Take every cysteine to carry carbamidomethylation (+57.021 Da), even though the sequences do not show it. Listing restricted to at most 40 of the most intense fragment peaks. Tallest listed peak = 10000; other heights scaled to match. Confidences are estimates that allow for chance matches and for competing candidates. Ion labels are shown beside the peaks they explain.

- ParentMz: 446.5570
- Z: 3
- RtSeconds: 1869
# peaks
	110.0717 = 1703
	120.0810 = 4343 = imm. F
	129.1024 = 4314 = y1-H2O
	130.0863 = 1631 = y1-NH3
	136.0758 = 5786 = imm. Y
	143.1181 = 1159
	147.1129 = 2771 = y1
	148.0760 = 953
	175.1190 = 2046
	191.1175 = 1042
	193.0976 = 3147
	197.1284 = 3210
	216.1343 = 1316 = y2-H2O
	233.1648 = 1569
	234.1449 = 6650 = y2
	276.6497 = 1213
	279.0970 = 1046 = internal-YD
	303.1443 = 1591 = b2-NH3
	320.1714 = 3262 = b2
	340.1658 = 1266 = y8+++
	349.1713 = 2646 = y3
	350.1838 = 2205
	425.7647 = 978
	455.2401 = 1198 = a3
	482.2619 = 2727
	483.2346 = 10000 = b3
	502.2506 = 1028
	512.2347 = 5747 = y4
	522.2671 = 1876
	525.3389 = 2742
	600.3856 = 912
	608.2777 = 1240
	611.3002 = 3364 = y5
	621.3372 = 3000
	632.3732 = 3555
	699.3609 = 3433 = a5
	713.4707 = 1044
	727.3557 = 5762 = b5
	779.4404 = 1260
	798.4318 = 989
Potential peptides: {"YRYPFVYDSK": "99%"}
Monoisotopic mass: 1336.6452 Da | Precursor error: +3.0 ppm | Bond coverage: 7 of 9 | Source protein: Apical membrane antigen AMA1 (TGGT1_255260, S7WI53) | Protein positions: 213-222 | Observed mass: 1336.649 Da

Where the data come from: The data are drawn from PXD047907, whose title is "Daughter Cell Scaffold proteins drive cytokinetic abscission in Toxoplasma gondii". Biological source: Toxoplasma gondii GT1. Tachyzoite lysates immunoprecipitated with anti-HA (Protein A beads); inputs urea/trypsin digested, IPs digested with iST kit (Trypsin/LysC); nanoLC C18 90 min gradient on Q Exactive HF, DDA top20 HCD. Conditions of this sample: material: tachyzoites. Proteins were proteolysed with trypsin.